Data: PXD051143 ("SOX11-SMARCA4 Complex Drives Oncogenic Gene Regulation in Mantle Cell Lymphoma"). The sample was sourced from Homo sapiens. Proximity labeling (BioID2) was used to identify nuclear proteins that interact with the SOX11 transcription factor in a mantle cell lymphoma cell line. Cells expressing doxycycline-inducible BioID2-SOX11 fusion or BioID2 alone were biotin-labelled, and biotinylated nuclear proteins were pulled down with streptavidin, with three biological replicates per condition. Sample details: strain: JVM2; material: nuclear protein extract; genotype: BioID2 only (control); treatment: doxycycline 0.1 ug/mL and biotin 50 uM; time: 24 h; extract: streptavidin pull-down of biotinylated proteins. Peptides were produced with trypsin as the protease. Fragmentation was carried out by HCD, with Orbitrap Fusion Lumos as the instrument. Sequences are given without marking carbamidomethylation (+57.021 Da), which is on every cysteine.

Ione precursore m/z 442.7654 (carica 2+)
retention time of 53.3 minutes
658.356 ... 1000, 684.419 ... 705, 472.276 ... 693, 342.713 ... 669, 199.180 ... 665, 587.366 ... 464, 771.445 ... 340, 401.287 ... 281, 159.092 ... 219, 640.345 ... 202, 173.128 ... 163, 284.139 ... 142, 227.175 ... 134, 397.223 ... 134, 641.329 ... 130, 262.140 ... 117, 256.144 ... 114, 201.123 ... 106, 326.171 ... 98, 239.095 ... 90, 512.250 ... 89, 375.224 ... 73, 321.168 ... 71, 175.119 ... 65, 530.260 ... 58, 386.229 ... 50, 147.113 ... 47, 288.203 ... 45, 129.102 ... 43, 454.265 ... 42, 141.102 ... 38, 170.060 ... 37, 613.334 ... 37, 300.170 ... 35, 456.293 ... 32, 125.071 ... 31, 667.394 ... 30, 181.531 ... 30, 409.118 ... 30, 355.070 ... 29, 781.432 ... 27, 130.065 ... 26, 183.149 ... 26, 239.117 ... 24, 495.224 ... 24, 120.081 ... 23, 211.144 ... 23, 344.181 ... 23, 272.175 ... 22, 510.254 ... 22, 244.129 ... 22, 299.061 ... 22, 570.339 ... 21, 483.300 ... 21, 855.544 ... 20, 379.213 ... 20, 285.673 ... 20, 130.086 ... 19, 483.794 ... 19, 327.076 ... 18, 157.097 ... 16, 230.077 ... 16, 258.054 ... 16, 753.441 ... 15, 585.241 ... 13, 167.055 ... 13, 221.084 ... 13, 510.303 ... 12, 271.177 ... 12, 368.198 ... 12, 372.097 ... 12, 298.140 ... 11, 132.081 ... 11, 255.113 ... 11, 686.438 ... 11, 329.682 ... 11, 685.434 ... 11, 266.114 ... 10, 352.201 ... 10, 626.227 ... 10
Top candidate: IIWPLDK
Reliability: almost certain
PTMs: none; Elemental formula: C44H69N9O10; Matched intensity: 56%; Bond coverage: 6 of 6; Source protein: AT-rich interactive domain-containing protein 4A (ARID4A, P29374); Location: 628-634; Species: Homo sapiens; Precursor neutral mass: 883.516 Da; Order taken from the database: none
Explained peaks:
  129.102 y1-H2O
  130.086 y1-NH3
  147.113 y1
  159.092 immonium W
  183.149 PL-CO internal
  199.180 a2
  211.144 PL internal
  227.175 b2
  244.129 y2-H2O
  256.144 WP-CO internal
  262.140 y2
  272.175 IW-CO internal
  284.139 WP internal
  300.170 IW internal
  321.168 y5-NH3²⁺
  326.171 PLD internal
  329.682 y5²⁺
  375.224 y3
  397.223 IWP internal
  454.265 y4-H2O
  472.276 y4
  510.303 b4
  512.250 WPLD internal
  640.345 y5-H2O
  641.329 y5-NH3
  658.356 y5
  771.445 y6